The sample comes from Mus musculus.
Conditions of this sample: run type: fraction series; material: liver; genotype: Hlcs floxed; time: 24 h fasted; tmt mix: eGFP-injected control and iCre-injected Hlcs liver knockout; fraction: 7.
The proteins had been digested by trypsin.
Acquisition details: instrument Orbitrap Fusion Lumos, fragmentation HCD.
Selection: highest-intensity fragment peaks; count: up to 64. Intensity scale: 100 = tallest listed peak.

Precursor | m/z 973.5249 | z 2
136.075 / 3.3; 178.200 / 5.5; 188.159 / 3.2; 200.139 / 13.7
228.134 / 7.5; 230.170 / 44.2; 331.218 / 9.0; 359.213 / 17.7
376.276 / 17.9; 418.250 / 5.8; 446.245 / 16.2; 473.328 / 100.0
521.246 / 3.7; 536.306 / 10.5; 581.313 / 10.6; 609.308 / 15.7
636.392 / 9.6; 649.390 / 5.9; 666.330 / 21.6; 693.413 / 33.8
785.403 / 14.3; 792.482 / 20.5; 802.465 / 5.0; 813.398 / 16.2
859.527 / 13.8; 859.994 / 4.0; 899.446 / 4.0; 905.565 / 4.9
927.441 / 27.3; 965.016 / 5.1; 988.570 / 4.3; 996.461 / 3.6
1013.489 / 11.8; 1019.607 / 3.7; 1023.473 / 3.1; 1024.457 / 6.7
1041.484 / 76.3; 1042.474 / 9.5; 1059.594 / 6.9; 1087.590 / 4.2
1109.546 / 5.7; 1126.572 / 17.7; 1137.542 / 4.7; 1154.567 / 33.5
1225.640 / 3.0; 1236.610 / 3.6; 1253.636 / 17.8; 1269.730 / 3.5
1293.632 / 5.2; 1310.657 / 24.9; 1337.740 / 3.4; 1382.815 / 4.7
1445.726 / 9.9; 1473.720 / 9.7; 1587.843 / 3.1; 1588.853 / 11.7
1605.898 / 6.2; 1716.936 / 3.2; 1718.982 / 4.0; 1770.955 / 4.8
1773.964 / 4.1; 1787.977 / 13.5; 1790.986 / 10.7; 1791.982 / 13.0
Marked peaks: {"376.276": "y1", "473.328": "y2", "636.392": "y3", "693.413": "y4", "792.482": "y5", "905.565": "y6", "1019.607": "y7", "1337.740": "y10", "1587.843": "y12", "359.213": "b1", "446.245": "b2", "609.308": "b3", "666.330": "b4", "813.398": "b5", "927.441": "b6", "1041.484": "b7", "1154.567": "b8", "1253.636": "b9", "1310.657": "b10", "1473.720": "b11", "1023.473": "b7-18", "1024.457": "b7-17", "1137.542": "b8-17", "1236.610": "b9-17", "1293.632": "b10-17", "331.218": "a1", "418.250": "a2", "581.313": "a3", "785.403": "a5", "899.446": "a6", "1013.489": "a7", "1126.572": "a8", "1225.640": "a9", "1445.726": "a11", "965.016": "p-17(2+)", "200.139": "int(NI-28)", "228.134": "int(NI)", "136.075": "immonium Y", "230.170": "tag ion"}
Proposed peptides:
- (tmt)-ESYGFNNIVGYPK(tmt)	near certain, 99%
Calculated monoisotopic mass: 1945.0351 Da
Precursor mass error: +0.1 ppm
Backbone bonds with an ion: 12 of 12
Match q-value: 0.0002
Protein's organism: Mus musculus
Order not shown by the fragments: none